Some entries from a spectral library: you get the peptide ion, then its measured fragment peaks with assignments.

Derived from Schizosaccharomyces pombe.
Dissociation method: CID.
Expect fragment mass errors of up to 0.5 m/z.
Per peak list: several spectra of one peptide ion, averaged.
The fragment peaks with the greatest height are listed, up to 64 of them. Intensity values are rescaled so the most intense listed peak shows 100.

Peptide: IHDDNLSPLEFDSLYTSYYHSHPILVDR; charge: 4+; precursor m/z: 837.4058
<peaks>
595.20 | 6 (b(5)+)
602.20 | 11
651.30 | 7
689.40 | 8
691.30 | 7 (b(6)-NH3+)
700.30 | 13 (y(11)++)
701.20 | 8
708.20 | 15 (b(6)+)
712.40 | 25 (y(6)+)
713.50 | 7 (y(6)+ M+1)
724.80 | 6
733.50 | 11
738.60 | 6
742.40 | 11 (b(13)++)
744.10 | 34 (y(12)++)
744.80 | 6
760.40 | 7
776.50 | 7
777.30 | 16 (b(7)-H2O+)
778.30 | 12
781.20 | 11
784.60 | 15
785.70 | 9
790.00 | 13 (b(14)-H2O++)
794.70 | 83 (y(13)++)
795.40 | 36 (b(7)+)
796.60 | 8 (b(7)+ M+1)
809.40 | 18
810.60 | 6
819.10 | 6
823.40 | 9
824.50 | 6
828.80 | 5
851.60 | 12 (y(21)+++)
867.10 | 16
867.60 | 9
871.50 | 7 (b(15)-H2O++)
876.20 | 100 (y(14)++)
877.00 | 11
879.20 | 9 (b(22)+++)
880.40 | 17 (b(15)++ or y(22)+++)
881.00 | 8
932.70 | 20 (y(15)++)
967.30 | 8
976.20 | 42 (y(16)++)
977.00 | 10
1005.40 | 6 (b(9)+)
1024.60 | 8
1027.10 | 9
1033.30 | 48 (y(17)++)
1034.20 | 15
1058.40 | 17 (b(27)+++)
1098.00 | 11
1107.20 | 26 (y(18)++)
1134.50 | 14 (b(10)+)
1135.40 | 6 (b(10)+ M+1)
1162.60 | 11
1171.70 | 14 (y(19)++)
1172.50 | 13
1228.10 | 8 (y(20)++)
1268.20 | 6
1276.80 | 52 (y(21)++)
1277.70 | 16
1320.80 | 16
</peaks>
Posterior probability: 0.99

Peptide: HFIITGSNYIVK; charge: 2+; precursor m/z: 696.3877
<peaks>
257.30 | 8 (a(2)+)
285.20 | 36 (b(2)+)
286.30 | 7
362.30 | 6 (y(6)++)
380.40 | 41
398.30 | 15 (b(3)+)
430.50 | 8
475.60 | 6
493.40 | 5 (b(4)-H2O+)
511.50 | 13 (b(4)+)
513.00 | 9
517.60 | 5
546.80 | 6
563.90 | 40
573.60 | 5
583.60 | 25
594.30 | 13 (b(5)-H2O+)
600.60 | 5
607.20 | 6
612.50 | 12 (b(5)+)
617.70 | 5
619.30 | 11
629.20 | 8
634.70 | 5
644.00 | 15
644.80 | 8
647.50 | 4
661.40 | 15
662.50 | 9
665.00 | 5
669.70 | 18
672.40 | 12
675.60 | 4
677.70 | 17
678.50 | 28
679.40 | 26
681.00 | 5
685.50 | 15
687.50 | 100 (p-H2O++)
759.30 | 12
761.70 | 4
780.40 | 35 (y(7)+)
781.50 | 9 (y(7)+ M+1)
821.50 | 5
831.50 | 5
838.10 | 9
847.40 | 5
869.20 | 5
881.40 | 54 (y(8)+)
882.40 | 15 (y(8)+ M+1)
955.30 | 25
956.50 | 6
977.00 | 4
994.50 | 70 (y(9)+)
995.70 | 28
1033.30 | 7
1107.60 | 90 (y(10)+)
1108.60 | 35 (y(10)+ M+1)
1146.60 | 10 (b(10)+)
1147.70 | 8 (b(10)+ M+1)
1227.90 | 4
1245.70 | 9 (b(11)+)
1254.70 | 22 (y(11)+)
1255.70 | 8 (y(11)+ M+1)
</peaks>
Posterior probability: 0.99

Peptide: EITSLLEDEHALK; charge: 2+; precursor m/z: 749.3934
<peaks>
267.30 | 5
326.20 | 5 (b(3)-H2O+)
331.30 | 5 (y(3)+)
377.30 | 5
380.20 | 8
395.30 | 7
468.30 | 8 (y(4)+)
508.30 | 10
526.30 | 13 (b(5)-H2O+)
534.20 | 5
544.40 | 6 (b(5)+)
577.80 | 6 (y(10)++)
597.40 | 11 (y(5)+)
628.50 | 34 (y(11)++)
629.00 | 6
639.30 | 9 (b(6)-H2O+)
657.00 | 5
657.40 | 6 (b(6)+)
684.90 | 5 (y(12)++)
695.00 | 9
696.40 | 10
708.30 | 5
711.60 | 7
712.40 | 25 (y(6)+)
713.40 | 18
714.30 | 9
716.90 | 5
717.70 | 12
719.10 | 6
722.40 | 14
723.20 | 6
724.60 | 5
727.30 | 8
731.10 | 49
732.10 | 20
735.60 | 6
737.00 | 10
737.40 | 9
739.80 | 25
740.50 | 100 (p-H2O++)
741.00 | 17
823.50 | 9 (y(7)-H2O+)
841.40 | 44 (y(7)+)
842.40 | 12 (y(7)+ M+1)
895.60 | 5
930.70 | 5
931.60 | 6
936.40 | 5 (y(8)-H2O+)
954.40 | 73 (y(8)+)
955.40 | 22 (y(8)+ M+1)
1008.70 | 10
1009.80 | 5
1017.60 | 11
1018.50 | 10
1067.50 | 12 (y(9)+)
1154.70 | 10 (y(10)+)
1155.60 | 5 (y(10)+ M+1)
1167.50 | 6 (b(10)+)
1238.60 | 7
1255.70 | 11 (y(11)+)
1256.70 | 6 (y(11)+ M+1)
1333.60 | 8 (b(12)-H2O+)
1351.60 | 18 (b(12)+)
1352.60 | 9 (b(12)+ M+1)
</peaks>
Posterior probability: 0.99

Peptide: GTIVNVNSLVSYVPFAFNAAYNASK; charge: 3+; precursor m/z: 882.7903
<peaks>
419.40 | 8 (y(4)+)
567.40 | 10 (b(6)-NH3+)
582.30 | 25 (y(5)+)
624.30 | 9 (b(12)++)
650.80 | 100 (y(12)++)
653.40 | 25 (y(6)+)
656.80 | 10
673.80 | 27 (b(13)++)
694.50 | 12
724.70 | 25
738.60 | 9
749.60 | 16
820.80 | 13
825.40 | 37 (y(15)++)
830.80 | 12
838.20 | 32 (y(8)+)
842.20 | 8
847.60 | 9
854.50 | 10
855.50 | 9
860.90 | 8
863.10 | 17
864.20 | 16
865.40 | 8
867.30 | 17
871.20 | 26
980.40 | 26
985.50 | 35 (y(9)+)
997.50 | 22 (b(10)+ or b(19)++)
1020.40 | 10
1024.20 | 20
1025.60 | 11
1032.30 | 22 (y(19)++)
1038.30 | 15
1046.70 | 15
1048.40 | 17
1056.50 | 17 (y(10)+)
1058.10 | 8
1063.70 | 10
1068.00 | 20
1072.80 | 11
1074.20 | 13
1082.00 | 10 (y(20)++)
1085.30 | 9
1115.20 | 9
1130.40 | 14
1137.80 | 14
1139.10 | 9
1154.10 | 9
1159.20 | 8
1179.10 | 11
1207.40 | 34 (b(23)++)
1211.50 | 10
1229.70 | 8 (b(12)-H2O+)
1247.70 | 12 (b(12)+)
1248.30 | 8
1250.80 | 65 (b(24)++)
1283.40 | 11
1284.90 | 18
1300.50 | 92 (y(12)+)
1301.60 | 27 (y(12)+ M+1)
1328.90 | 19
1346.80 | 49 (b(13)+)
1399.50 | 9
</peaks>
Posterior probability: 0.99

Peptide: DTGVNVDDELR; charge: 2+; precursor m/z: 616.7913
<peaks>
256.20 | 8 (b(3)-H2O+)
274.10 | 5 (b(3)+)
288.30 | 4 (y(2)+)
345.20 | 12 (a(4)+)
373.10 | 11 (b(4)+)
417.40 | 5
430.60 | 6
452.30 | 4
470.20 | 9 (b(5)-NH3+)
472.40 | 4
487.30 | 6 (b(5)+)
508.80 | 11 (y(9)++)
511.30 | 6
532.40 | 7 (y(4)+)
533.40 | 4
540.80 | 4
550.00 | 4
551.50 | 6
552.30 | 5
555.40 | 5
559.30 | 7 (y(10)++)
563.20 | 5
566.30 | 5
568.40 | 11
569.30 | 10
570.20 | 5
572.30 | 12
573.20 | 5
575.60 | 5
576.50 | 5
579.40 | 4
580.30 | 10
581.60 | 23
582.30 | 5
585.40 | 17
586.30 | 25 (b(6)+)
587.30 | 6 (b(6)+ M+1)
589.50 | 5
590.70 | 9
594.30 | 37
595.20 | 12
597.00 | 6
598.30 | 22
599.30 | 26
600.40 | 9
601.60 | 9
603.00 | 5
604.60 | 11
608.00 | 84 (p-H2O++)
608.80 | 16
647.30 | 60 (y(5)+)
648.40 | 10 (y(5)+ M+1)
701.40 | 5 (b(7)+)
725.40 | 4
746.30 | 21 (y(6)+)
747.50 | 4
833.70 | 5
836.30 | 4
839.30 | 5
860.40 | 100 (y(7)+)
861.40 | 29 (y(7)+ M+1)
959.60 | 5 (y(8)+)
1016.60 | 17 (y(9)+)
1017.50 | 6 (y(9)+ M+1)
</peaks>
Posterior probability: 0.99